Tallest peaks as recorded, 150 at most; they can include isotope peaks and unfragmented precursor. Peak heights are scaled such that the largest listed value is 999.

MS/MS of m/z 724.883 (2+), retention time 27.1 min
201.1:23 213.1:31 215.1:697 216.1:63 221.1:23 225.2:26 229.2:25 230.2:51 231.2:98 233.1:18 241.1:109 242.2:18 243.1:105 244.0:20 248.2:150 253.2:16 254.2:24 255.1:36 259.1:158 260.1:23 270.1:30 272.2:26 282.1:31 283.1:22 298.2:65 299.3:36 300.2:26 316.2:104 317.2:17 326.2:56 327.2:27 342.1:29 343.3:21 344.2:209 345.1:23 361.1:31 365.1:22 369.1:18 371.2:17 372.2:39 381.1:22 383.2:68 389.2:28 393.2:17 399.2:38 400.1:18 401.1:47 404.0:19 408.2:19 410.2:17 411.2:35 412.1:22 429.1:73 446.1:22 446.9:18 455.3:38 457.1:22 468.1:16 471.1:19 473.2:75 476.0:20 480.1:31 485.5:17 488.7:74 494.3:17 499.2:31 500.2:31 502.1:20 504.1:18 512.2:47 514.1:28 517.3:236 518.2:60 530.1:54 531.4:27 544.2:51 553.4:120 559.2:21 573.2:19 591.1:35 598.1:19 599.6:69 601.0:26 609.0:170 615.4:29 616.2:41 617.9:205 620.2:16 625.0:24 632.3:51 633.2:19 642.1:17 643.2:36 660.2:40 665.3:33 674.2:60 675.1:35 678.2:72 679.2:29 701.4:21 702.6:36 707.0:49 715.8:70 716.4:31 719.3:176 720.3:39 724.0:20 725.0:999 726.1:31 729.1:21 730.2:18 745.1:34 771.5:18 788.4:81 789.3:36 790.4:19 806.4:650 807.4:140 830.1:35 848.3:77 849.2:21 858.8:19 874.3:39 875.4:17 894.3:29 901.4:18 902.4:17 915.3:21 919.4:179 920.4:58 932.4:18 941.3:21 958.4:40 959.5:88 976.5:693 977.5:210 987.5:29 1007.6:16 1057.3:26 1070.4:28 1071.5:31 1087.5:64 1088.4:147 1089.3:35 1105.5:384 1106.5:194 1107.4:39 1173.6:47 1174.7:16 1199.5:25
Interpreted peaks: 215.1 [b2+], 231.2 [y2-NH3+], 248.2 [y2+], 316.2 [a3+], 326.2 [b3-H2O+], 344.2 [b3+ or y3-NH3+], 361.1 [y3+], 473.2 [b4+], 488.7 [y9++], 499.2 [y4-H2O+], 512.2 [b5-H2O+], 517.3 [y4+], 518.2 [y4+ iso1], 530.1 [b5+], 553.4 [y10++], 617.9 [y11++], 632.3 [y5+], 633.2 [y5+ iso1], 643.2 [b6+], 674.2 [y12++], 715.8 [precursor-H2O++], 719.3 [y6+], 720.3 [y6+ iso1], 788.4 [y7-H2O+], 789.3 [y7-H2O+ iso1], 806.4 [y7+], 807.4 [y7+ iso1], 901.4 [y8-H2O+], 919.4 [y8+], 920.4 [y8+ iso1], 932.4 [b9+], 958.4 [y9-H2O+], 959.5 [y9-NH3+], 976.5 [y9+], 977.5 [y9+ iso1], 1070.4 [b10-H2O+], 1071.5 [b10-NH3+], 1087.5 [y10-H2O+], 1088.4 [b10+], 1089.3 [b10+ iso1], 1105.5 [y10+], 1106.5 [y10+ iso1]
Possible sequences: {"TLEEGLSSDRITK": "99%"}
Modified residues: none
Formula: C60H105N17O24
Calculated mass: 1447.7518 Da
Source protein: Homoserine dehydrogenase (hom, P19582)
Residues: 141-153
Measured neutral mass: 1447.751 Da
Residues whose order the peaks leave open: T12-K13

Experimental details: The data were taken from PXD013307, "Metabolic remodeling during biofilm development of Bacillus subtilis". Sample from Bacillus subtilis subsp. subtilis NCIB 3610 = ATCC 6051 = DSM 10. The protease used was trypsin. Fragmentation | HCD. The fragment scans are low resolution (about ±0.5 m/z).